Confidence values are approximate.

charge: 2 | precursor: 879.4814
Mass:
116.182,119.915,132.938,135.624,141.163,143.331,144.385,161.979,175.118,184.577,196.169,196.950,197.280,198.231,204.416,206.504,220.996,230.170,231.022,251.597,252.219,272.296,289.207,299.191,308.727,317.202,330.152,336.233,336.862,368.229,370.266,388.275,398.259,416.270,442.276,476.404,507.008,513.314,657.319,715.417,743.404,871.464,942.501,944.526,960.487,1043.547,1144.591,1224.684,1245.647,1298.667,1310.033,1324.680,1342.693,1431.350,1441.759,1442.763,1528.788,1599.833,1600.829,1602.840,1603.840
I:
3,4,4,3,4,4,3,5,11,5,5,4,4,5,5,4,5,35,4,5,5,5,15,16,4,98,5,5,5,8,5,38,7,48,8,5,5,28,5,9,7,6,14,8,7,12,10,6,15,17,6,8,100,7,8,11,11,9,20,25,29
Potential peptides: {"[+229.1629]-SVPTTTAGATEAGPLR": "high, 99%"}
Molecular formula: C72[13C]4H129N20[15N]O26
Precursor error: -2.3 ppm
Intensity explained: 63%
Backbone bonds with an ion: 11 of 15
Measured neutral mass: 1756.948 Da
Order taken from the database: P3-T4, T10-E11, G13-L15
Fragment assignments:
175.118  y1
230.170  whole tag
289.207  a1
317.202  b1
368.229  y3-NH3
388.275  a2
398.259  b2-H2O
416.270  b2
442.276  y4
715.417  b5
743.404  y7
871.464  y9
942.501  y10
944.526  b8
1043.547  y11
1144.591  y12
1245.647  b11
1298.667  b12-H2O
1324.680  y14-H2O
1342.693  y14
1441.759  y15
1442.763  y15 M+1

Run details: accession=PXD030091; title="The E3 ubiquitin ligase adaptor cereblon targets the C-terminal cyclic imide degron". Organisms in this study: Homo sapiens and Bos taurus. Sample details: strain: MM.1S; material: cells. The digestion used trypsin. Spectra were recorded on Orbitrap Fusion Lumos using HCD fragmentation.